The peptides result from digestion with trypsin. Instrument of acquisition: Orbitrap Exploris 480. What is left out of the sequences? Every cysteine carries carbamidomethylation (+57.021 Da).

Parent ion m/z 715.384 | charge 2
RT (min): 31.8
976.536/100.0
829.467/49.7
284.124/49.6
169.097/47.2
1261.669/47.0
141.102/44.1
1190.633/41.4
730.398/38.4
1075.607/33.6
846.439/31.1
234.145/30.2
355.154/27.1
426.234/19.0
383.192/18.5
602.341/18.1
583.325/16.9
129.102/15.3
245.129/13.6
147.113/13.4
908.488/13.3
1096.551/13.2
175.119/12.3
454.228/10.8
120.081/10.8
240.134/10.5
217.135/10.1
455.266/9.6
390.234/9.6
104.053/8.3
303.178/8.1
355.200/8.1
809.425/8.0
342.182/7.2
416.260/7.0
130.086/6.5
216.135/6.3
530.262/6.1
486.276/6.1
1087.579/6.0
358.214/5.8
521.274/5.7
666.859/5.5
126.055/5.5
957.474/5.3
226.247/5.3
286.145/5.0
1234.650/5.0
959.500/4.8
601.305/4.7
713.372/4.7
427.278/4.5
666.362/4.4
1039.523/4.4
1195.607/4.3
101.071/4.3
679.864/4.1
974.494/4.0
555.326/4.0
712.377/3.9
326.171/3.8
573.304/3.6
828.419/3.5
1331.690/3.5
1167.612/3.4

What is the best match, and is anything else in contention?
APADVFVQWLQR
P(correct): 0.99
Other candidates: nothing close

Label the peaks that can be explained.
y7	976.536
y6	829.467
int(PAD)	284.124
b2	169.097
y10	1261.669
a2	141.102
y9	1190.633
y5	730.398
y8	1075.607
a5	426.234
int(PADV)	383.192
y4	602.341
y1	175.119
b5	454.228
Imm-F	120.081
b3	240.134
y2	303.178
y3	416.260
int(PADVF)	530.262
y7-NH3	959.500
y5-NH3	713.372
Imm-Q	101.071
y11^2+	679.864
b8	828.419

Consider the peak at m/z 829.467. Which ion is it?
The identity of the m/z 829.467 peak is y6: the last 6 residues (VQWLQR), charge 1+.

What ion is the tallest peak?
The ion at m/z 976.536 is y7, corresponding to the last 7 residues (FVQWLQR), charge 1+.

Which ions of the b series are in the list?
b2, b3, b5 and b8.